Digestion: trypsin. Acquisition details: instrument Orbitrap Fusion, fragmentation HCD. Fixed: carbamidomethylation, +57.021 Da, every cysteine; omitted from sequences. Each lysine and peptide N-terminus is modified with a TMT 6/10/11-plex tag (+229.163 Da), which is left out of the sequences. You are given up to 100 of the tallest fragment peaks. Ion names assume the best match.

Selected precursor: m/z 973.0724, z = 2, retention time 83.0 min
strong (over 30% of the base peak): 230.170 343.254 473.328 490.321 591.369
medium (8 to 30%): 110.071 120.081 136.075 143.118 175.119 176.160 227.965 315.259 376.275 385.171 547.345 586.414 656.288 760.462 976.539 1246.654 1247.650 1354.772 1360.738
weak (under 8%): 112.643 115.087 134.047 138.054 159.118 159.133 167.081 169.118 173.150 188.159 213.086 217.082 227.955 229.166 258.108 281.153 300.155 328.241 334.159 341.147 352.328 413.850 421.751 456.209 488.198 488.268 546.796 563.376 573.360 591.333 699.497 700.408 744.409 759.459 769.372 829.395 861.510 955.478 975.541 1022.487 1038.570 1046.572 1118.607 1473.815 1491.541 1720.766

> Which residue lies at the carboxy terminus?
Lysine [K].

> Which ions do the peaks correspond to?
m/z 376.275: y1
m/z 473.328: y2
m/z 586.414: y3
m/z 699.497: y4
m/z 1354.772: y11
m/z 343.254: b1
m/z 490.321: b2
m/z 591.369: b3
m/z 759.459: b5
m/z 975.541: b7
m/z 1046.572: b8
m/z 1246.654: b10
m/z 573.360: b3-18
m/z 315.259: a1
m/z 563.376: a3
m/z 217.082: int(TD)
m/z 258.108: int(DAA)
m/z 385.171: int(PATD)
m/z 456.209: int(PATDA)
m/z 120.081: immonium F
m/z 230.170: tag ion

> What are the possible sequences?
IFTPATDAAEILPK (99%)

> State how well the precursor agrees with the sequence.
m/z (calc) = 973.0742; error = -1.8 ppm.